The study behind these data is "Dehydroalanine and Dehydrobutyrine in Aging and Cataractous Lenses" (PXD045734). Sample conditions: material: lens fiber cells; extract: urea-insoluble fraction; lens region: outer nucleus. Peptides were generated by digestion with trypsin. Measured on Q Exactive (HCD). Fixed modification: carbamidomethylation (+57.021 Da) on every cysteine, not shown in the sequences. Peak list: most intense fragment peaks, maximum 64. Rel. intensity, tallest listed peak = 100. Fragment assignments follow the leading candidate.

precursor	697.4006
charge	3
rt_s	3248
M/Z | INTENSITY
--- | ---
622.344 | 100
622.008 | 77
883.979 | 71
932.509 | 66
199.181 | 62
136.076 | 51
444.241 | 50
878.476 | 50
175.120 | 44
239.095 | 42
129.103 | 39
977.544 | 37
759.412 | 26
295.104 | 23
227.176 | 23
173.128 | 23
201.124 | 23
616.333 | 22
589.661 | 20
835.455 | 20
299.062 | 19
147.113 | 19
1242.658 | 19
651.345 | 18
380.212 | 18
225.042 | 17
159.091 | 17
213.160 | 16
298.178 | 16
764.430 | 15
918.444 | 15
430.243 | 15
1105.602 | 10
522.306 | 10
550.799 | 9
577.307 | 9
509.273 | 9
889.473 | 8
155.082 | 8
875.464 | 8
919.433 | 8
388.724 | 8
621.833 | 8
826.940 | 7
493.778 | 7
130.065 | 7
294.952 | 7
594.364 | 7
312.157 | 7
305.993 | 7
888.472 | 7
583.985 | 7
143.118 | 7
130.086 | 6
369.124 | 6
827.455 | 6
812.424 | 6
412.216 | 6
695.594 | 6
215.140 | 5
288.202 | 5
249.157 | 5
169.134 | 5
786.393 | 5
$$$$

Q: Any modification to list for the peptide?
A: No modifications to list.

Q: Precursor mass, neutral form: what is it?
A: First m/z − 1.00728, then × 3: 2089.180 Da.

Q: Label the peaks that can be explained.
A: 175.120 = y1, 522.306 = y4, 651.345 = y5, 764.430 = y6, 878.476 = y7, 977.544 = y8, 1105.602 = y9, 1242.658 = y10, 621.833 = y10^2, 835.455 = y15^2, 883.979 = y16^2, 589.661 = y16^3, 932.509 = y17^2, 622.008 = y17^3, 227.176 = b2, 826.940 = y15-NH3^2, 875.464 = y16-NH3^2, 199.181 = a2, 155.082 = int PG, 509.273 = int PPGSGI, 136.076 = imm(Y), 622.344 = y17^3 iso1

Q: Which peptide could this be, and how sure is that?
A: {"IIPPGSGIIHQVNLEYLAR": "high, 99%"}